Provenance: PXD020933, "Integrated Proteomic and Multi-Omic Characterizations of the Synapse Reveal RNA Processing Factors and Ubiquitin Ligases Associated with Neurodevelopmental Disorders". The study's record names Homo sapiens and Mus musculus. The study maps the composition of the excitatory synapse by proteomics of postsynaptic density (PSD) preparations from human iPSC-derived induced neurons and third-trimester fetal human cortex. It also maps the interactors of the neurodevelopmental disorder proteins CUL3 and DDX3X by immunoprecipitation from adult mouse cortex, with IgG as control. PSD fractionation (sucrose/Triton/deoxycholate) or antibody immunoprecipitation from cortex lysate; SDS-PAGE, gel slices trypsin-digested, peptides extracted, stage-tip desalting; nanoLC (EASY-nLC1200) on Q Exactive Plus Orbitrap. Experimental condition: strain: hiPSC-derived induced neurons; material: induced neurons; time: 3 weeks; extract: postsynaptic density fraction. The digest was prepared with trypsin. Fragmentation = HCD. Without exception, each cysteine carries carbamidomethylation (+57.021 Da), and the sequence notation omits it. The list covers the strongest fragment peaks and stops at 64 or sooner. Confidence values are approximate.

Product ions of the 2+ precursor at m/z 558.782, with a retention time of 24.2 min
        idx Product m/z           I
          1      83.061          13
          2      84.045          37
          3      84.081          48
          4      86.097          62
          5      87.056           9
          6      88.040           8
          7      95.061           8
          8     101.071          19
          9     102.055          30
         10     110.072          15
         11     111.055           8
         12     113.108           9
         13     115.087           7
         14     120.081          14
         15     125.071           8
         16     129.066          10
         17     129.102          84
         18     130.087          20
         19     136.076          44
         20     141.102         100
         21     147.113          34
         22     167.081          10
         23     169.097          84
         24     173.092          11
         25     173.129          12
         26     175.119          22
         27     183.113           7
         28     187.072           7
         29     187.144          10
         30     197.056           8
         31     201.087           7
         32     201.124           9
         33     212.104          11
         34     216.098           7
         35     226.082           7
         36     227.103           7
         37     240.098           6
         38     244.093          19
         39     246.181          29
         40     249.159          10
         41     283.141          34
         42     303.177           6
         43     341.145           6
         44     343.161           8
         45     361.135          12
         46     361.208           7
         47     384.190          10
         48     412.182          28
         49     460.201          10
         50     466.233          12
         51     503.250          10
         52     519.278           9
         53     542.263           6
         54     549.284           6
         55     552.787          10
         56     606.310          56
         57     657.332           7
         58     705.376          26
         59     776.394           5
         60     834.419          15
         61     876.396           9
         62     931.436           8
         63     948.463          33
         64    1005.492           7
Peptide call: [+26.0157]-AANEVSSADVK (strong)
Calculated monoisotopic mass: 1115.5459 Da | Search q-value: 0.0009 | Observed mass: 1115.549 Da
Labelled peaks: 147.113 [y1]; 246.181 [y2]; 361.208 [y3]; 519.278 [y5]; 606.310 [y6]; 705.376 [y7]; 834.419 [y8]; 948.463 [y9]; 169.097 [b2]; 283.141 [b3]; 412.182 [b4]; 129.102 [y1-18]; 130.087 [y1-17]; 931.436 [y9-17]; 141.102 [a2]; 384.190 [a4]; 343.161 [int. NEV]; 361.135 [int. SSAD]; 84.045 [imm(E-18)]; 84.081 [imm(K-17)]; 87.056 [imm(N)]; 88.040 [imm(D)]; 102.055 [imm(E)]